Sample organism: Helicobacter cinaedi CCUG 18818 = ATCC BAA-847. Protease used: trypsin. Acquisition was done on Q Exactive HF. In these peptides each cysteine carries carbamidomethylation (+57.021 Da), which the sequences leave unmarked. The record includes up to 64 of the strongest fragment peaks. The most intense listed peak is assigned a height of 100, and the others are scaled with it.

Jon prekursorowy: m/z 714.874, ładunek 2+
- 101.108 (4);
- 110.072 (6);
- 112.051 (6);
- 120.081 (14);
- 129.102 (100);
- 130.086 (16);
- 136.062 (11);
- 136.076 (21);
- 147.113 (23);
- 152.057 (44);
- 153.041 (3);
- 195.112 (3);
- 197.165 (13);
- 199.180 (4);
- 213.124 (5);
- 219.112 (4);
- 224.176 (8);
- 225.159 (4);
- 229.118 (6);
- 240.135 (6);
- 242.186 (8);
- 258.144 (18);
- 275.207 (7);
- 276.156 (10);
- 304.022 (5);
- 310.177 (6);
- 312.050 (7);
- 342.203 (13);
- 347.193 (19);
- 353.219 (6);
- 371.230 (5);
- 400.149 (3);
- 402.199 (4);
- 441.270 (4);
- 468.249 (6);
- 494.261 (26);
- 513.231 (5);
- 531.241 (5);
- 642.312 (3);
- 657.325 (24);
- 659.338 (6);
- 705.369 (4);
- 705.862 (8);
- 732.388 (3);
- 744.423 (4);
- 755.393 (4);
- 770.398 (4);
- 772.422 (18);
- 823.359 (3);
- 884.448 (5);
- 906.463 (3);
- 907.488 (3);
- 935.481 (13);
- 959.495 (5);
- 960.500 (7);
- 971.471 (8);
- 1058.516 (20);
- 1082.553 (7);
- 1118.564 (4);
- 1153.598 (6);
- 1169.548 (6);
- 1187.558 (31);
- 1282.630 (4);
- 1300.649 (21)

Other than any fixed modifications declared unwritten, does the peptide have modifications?
Negative.

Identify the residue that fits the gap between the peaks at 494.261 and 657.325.
The peaks are 163.064 apart, matching tyrosine (Y) with residue mass 163.063.

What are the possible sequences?
1. KLESSNIYFAEK: 99%

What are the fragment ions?
147.113  y(1)
276.156  y(2)
347.193  y(3)
494.261  y(4)
657.325  y(5)
884.448  y(7)
1058.516  y(9)
1187.558  y(10)
1300.649  y(11)
242.186  b(2)
371.230  b(3)
659.338  b(6)
772.422  b(7)
935.481  b(8)
468.249  b(8)(2+)
1082.553  b(9)
1153.598  b(10)
1282.630  b(11)
129.102  y(1)-H2O
130.086  y(1)-NH3
258.144  y(2)-H2O
1169.548  y(10)-H2O
224.176  b(2)-H2O
225.159  b(2)-NH3
353.219  b(3)-H2O
642.312  b(6)-NH3
755.393  b(7)-NH3
101.108  a(1)
744.423  a(7)
907.488  a(8)
705.862  p-H2O(2+)
219.112  internal FA
402.199  internal SSNI
120.081  imm F
136.076  imm Y